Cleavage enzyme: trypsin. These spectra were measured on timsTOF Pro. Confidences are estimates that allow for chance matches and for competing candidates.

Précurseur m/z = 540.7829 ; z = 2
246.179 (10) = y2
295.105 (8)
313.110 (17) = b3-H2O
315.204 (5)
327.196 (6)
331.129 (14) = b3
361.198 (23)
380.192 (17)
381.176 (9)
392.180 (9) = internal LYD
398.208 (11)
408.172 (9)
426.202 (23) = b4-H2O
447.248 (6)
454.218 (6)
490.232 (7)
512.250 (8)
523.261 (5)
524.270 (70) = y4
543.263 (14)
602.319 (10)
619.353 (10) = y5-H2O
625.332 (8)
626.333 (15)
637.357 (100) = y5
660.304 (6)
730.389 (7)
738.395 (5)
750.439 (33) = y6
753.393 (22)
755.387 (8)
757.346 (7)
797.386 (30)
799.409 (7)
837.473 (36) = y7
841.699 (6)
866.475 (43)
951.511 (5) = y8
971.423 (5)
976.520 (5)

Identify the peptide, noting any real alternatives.
* ENSLLYDVK, probability 0.99
Likely co-fragmented peptide: NVLQLSYSR/2 at m/z 540.30, with 512.250 [y4] | 625.332 [y5] | 753.393 [y6] | 866.475 [y7]